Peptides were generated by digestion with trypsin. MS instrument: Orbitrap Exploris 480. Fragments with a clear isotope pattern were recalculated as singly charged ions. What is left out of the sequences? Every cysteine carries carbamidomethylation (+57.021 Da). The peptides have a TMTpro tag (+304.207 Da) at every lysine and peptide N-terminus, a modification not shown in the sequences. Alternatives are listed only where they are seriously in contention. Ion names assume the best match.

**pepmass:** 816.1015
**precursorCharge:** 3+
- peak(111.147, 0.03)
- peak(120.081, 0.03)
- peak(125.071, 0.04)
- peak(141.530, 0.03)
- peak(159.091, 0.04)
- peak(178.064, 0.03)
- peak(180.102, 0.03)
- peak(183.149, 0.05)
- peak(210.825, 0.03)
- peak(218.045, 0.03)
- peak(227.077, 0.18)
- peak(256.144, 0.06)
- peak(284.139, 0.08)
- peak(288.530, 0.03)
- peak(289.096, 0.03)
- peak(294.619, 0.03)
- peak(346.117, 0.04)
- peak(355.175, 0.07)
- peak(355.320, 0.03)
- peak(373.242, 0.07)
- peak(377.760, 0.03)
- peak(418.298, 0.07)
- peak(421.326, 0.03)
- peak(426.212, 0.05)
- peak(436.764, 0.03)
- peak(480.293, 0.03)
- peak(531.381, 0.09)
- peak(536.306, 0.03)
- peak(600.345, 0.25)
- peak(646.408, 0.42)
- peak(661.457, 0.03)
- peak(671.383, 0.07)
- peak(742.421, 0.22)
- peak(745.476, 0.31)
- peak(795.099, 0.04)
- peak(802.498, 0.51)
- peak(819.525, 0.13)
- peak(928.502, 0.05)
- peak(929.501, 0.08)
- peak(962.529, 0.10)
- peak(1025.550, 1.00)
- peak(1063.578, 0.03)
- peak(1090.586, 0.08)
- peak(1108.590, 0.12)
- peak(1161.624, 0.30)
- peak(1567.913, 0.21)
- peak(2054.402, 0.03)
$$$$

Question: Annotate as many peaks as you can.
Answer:
- y6, 600.345
- y7 +A, 671.383
- y8 +A, 742.421
- y9 +W, 928.502
- y10 +P, 1025.550
- b1 +L, 418.298
- b2 +L, 531.381
- b3 +D, 646.408
- b4 +V, 745.476
- b5 +G, 802.498
- b6 +C, 962.529
- b7 +Q, 1090.586
- b8 +A, 1161.624
- y11-64, 1108.590
- PW-28 internal, 256.144
- PW internal, 284.139
- CQ internal, 289.096
- GCQ internal, 346.117
- PWA internal, 355.175
- PWAA internal, 426.212
- imm. W, 159.091

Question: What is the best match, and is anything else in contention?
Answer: LLDVGCQALM[+15.9949]PWAAPIGTGR (confidence 0.99)